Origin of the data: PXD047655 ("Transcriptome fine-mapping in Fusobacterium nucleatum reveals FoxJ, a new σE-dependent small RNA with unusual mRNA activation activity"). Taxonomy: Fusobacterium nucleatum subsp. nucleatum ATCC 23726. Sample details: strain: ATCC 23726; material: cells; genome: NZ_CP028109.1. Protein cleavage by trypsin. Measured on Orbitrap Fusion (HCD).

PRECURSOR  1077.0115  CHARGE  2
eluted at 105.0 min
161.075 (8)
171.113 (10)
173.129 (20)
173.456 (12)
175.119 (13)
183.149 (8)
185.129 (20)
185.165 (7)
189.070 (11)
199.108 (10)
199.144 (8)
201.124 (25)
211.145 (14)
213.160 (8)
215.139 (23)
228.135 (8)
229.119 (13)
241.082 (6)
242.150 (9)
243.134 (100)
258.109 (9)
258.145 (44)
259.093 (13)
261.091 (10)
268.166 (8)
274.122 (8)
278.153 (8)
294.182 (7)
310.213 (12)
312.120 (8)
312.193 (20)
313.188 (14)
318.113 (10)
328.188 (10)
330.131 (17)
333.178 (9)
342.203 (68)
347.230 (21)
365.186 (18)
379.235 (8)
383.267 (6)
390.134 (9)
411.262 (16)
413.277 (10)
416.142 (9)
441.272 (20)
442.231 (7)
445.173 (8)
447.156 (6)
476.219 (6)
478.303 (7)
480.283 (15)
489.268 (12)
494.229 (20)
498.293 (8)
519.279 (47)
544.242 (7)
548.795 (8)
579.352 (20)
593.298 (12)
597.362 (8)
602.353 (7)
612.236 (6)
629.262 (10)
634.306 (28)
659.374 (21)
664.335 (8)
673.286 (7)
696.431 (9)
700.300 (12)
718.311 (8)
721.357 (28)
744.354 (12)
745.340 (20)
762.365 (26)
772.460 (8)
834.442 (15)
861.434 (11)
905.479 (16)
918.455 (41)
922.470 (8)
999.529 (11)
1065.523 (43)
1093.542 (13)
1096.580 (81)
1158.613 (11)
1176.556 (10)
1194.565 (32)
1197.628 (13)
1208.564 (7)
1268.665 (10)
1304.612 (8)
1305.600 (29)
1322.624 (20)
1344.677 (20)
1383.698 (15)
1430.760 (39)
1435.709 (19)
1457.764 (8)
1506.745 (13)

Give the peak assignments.
173.129 is a2+; 201.124 is b2+; 258.145 is b3+; 312.120 is EEA-H2O internal; 313.188 is ALQ internal; 318.113 is GME internal; 330.131 is EEA internal; 347.230 is y3+; 390.134 is MEE internal; 416.142 is QDGD internal; 442.231 is EALQ internal; 447.156 is GMEE internal; 519.279 is y5+; 629.262 is b6-H2O+; 634.306 is y6+; 700.300 is b7-H2O+; 718.311 is b7+; 744.354 is y7-H2O+; 745.340 is y7-NH3+; 762.365 is y7+; 861.434 is y8+; 918.455 is y9+; 1065.523 is y10+; 1176.556 is y11-H2O+; 1194.565 is y11+; 1304.612 is y12-H2O+; 1305.600 is y12-NH3+; 1322.624 is y12+; 1435.709 is y13+; 1506.745 is y14+

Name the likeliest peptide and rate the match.
SLGMEEALQEFGVQDGDTVK
Posterior probability: 99%
Likely co-fragmented peptide: IEVVIC[+57.0215]NNDGMALGAVESMK/2 at m/z 1075.52, with 243.134 is b2+; 278.153 is y2+; 342.203 is b3+; 365.186 is y3+; 441.272 is b4+; 494.229 is y4+; 593.298 is y5+; 664.335 is y6+; 721.357 is y7+; 834.442 is y8+; 905.479 is y9+; 1093.542 is y11+; 1208.564 is y12+